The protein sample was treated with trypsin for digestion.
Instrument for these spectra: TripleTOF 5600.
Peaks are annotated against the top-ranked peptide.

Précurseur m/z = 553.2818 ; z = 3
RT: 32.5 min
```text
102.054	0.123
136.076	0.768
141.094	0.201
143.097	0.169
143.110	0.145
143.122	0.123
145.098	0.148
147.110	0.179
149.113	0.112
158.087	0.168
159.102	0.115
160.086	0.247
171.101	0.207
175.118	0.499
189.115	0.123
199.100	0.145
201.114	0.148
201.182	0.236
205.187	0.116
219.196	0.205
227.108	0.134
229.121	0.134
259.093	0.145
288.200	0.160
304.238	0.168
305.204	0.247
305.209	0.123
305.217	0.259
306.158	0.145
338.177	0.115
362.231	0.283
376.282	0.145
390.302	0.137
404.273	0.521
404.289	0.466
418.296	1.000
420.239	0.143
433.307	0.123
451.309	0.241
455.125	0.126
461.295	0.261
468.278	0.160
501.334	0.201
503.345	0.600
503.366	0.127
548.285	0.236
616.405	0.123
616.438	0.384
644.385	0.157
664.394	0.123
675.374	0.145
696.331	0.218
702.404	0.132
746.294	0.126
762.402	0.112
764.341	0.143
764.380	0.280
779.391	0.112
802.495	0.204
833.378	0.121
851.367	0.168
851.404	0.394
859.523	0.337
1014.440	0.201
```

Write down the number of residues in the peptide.
Residues: 11.

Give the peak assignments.
175.118: y1+ +R
306.158: y2+ +M
548.285: y4+ +EI
1014.440: y8+
418.296: b1+ +(+304.21)-L
644.385: b3+ +PE
833.378: y7-H2O+
390.302: a1+
616.405: a3+
102.054: imm. E
136.076: imm. Y

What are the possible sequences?
(+304.21)-LPEYSSEEIMR
Match confidence: high

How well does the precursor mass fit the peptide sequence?
Theory gives m/z 553.2851; the error is then -6.0 ppm.